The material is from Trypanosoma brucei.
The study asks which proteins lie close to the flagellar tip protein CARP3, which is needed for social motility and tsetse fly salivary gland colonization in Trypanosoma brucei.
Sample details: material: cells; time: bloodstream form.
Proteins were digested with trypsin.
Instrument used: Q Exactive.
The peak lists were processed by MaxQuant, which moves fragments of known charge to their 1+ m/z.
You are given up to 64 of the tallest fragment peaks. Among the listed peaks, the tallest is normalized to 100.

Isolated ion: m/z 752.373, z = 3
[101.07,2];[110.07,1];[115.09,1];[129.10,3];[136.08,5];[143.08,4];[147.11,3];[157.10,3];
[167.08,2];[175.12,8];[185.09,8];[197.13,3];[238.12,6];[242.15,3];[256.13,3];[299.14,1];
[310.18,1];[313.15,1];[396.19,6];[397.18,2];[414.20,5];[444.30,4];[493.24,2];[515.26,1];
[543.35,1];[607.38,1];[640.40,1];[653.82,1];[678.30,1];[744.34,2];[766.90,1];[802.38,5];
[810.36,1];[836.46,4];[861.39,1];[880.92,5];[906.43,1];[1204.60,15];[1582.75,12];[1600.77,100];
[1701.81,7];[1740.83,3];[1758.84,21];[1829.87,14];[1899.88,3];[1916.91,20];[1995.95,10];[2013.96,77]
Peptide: AAVPSAGTPPSDAGSGGTQSDLRR (prob. 0.90)
Modified residues: none
Elemental formula: C91H151N31O36
Calculated monoisotopic mass: 2254.0938 Da
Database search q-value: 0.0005
Protein match: UV excision repair RAD23 protein, putative (Tb06.26G9.360, Q587D1)
Neutral mass: 2254.097 Da
Fragment matches:
- immonium Q, 101.07
- a2, 115.09
- b2, 143.08
- int. PS-CO, 157.10
- int. PS-H2O, 167.08
- y1, 175.12
- int. PS, 185.09
- int. VP, 197.13
- int. PSA-H2O, 238.12
- b3, 242.15
- int. PSA, 256.13
- int. PSAG, 313.15
- int. PSAGT, 414.20
- y3, 444.30
- y19-H2O 2+, 906.43
- y12, 1204.60
- y16-H2O, 1582.75
- y16, 1600.77
- y17, 1701.81
- y18-H2O, 1740.83
- y18, 1758.84
- y19, 1829.87
- y20-NH3, 1899.88
- y20, 1916.91
- y21-H2O, 1995.95
- y21, 2013.96